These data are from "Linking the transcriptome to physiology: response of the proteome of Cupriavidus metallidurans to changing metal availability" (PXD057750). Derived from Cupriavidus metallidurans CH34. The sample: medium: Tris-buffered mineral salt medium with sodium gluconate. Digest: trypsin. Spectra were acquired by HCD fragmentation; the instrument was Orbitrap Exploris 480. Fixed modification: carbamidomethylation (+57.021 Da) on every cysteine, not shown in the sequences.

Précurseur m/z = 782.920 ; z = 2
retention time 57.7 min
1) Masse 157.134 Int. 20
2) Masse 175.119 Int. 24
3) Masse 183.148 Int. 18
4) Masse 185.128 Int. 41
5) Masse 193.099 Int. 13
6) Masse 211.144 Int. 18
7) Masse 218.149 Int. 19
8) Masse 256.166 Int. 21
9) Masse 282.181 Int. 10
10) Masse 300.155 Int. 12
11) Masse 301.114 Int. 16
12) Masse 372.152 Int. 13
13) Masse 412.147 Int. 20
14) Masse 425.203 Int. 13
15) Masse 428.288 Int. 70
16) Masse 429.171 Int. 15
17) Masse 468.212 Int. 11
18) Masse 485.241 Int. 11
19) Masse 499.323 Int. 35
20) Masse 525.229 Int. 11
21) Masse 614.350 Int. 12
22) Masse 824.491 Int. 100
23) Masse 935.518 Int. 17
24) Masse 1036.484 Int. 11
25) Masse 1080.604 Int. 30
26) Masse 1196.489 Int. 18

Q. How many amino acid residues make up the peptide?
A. Number of residues: 16.

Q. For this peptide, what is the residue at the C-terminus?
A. The residue is lysine (K).

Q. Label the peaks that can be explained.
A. 218.15 -> y2 +AK | 428.29 -> y4 +PI | 499.32 -> y5 +A | 614.35 -> y6 +D | 824.49 -> y8 +PI | 1080.60 -> y11 +GAQ | 185.13 -> b2 +IA | 300.16 -> b3 +D | 935.52 -> y9-NH3 | 468.21 -> b5-NH3 | 525.23 -> b6-NH3 | 157.13 -> a2 | 183.15 -> int PI-CO | 211.14 -> int PI | 282.18 -> int API | 301.11 -> int ADN | 372.15 -> int ADNA

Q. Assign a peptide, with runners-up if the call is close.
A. IADNAGAQPIDAPIAK [very high, 99%]

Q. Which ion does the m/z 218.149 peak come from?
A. Ion y2 is the peak at m/z 218.149: the last 2 residues (AK), charge 1+.

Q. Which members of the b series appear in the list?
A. b2 and b3.